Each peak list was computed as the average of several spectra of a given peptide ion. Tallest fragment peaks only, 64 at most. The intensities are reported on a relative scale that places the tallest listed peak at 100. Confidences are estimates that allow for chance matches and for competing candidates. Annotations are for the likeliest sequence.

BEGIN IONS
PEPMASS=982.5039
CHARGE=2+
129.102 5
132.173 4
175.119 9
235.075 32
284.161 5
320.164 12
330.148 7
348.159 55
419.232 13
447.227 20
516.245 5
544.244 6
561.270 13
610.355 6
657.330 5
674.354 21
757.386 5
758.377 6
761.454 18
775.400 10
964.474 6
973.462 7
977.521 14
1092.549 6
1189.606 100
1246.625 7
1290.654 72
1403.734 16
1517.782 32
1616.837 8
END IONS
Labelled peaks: 175.119 -> y1, 761.454 -> y7, 977.521 -> y9, 1092.549 -> y10, 1189.606 -> y11, 1290.654 -> y12, 1403.734 -> y13, 1517.782 -> y14, 1616.837 -> y15, 235.075 -> b2, 348.159 -> b3, 447.227 -> b4, 561.270 -> b5, 674.354 -> b6, 775.400 -> b7, 284.161 -> b3-CH4SO, 330.148 -> b3-H2O, 544.244 -> b5-NH3, 610.355 -> b6-CH4SO, 657.330 -> b6-NH3, 757.386 -> b7-H2O, 758.377 -> b7-NH3, 320.164 -> a3, 419.232 -> a4
Possible peptides:
- M[Oxidation]SLVNITPDTDGTTLTLR (almost certain)
Modified residues: oxidation on M1; Chemical formula: C82H142N22O31S; Theoretical neutral mass: 1962.9932 Da; Bond coverage: 10 of 17; Order not shown by the fragments: M1-S2, T10-D11, G12-L17

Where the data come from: Derived from Escherichia coli. Ions fragmented via HCD.